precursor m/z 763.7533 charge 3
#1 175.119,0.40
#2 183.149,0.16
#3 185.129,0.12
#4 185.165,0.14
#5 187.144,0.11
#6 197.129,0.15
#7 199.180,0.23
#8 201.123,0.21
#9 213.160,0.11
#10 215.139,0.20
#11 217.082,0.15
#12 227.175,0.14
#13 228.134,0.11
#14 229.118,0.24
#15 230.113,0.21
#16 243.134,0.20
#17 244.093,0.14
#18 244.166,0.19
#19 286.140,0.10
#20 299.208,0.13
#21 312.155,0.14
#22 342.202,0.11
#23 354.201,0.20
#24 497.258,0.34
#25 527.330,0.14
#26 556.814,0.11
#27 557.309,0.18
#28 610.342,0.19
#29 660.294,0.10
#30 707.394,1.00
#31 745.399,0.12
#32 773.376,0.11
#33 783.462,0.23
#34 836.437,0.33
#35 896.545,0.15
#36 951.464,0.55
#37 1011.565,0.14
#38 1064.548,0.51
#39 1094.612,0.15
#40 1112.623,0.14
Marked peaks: y1 +R 175.119, y5 497.258, y6 +L 610.342, y7 +P 707.394, y7^2+ 354.201, y8 +E 836.437, y9 +D 951.464, y10 +I 1064.548, b2 +LK[Carbamidomethyl] 299.208, b6 783.462, b7 +I 896.545, b8 +D 1011.565, b9 +T 1112.623, b9^2+ 556.814, b9-H2O 1094.612, internal TI-CO 187.144, internal TI-H2O 197.129, internal LI-CO 199.180, internal ID-CO 201.123, internal TI 215.139, internal DT 217.082, internal LI 227.175, internal LGG 228.134, internal ID 229.118, internal EL 243.134, internal LID 342.202
Interpretation: LK[Carbamidomethyl]ELELIDTIIDEPLGGAHR (50%); else [Carbamidomethyl]-LKELELIDTIIDEPLGGAHR (20%)
The site of the modification is ambiguous.
Neutral mass: 2288.238 Da

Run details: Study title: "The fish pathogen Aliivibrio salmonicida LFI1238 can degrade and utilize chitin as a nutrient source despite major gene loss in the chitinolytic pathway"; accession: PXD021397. The biological material was derived from Aliivibrio salmonicida LFI1238. Recorded for this sample: strain: LFI1238; medium: minimal medium with 1% beta-chitin as sole carbon source; time: mid-exponential phase. Digestion of the proteins employed trypsin. Instrument: Q Exactive (fragmentation by HCD).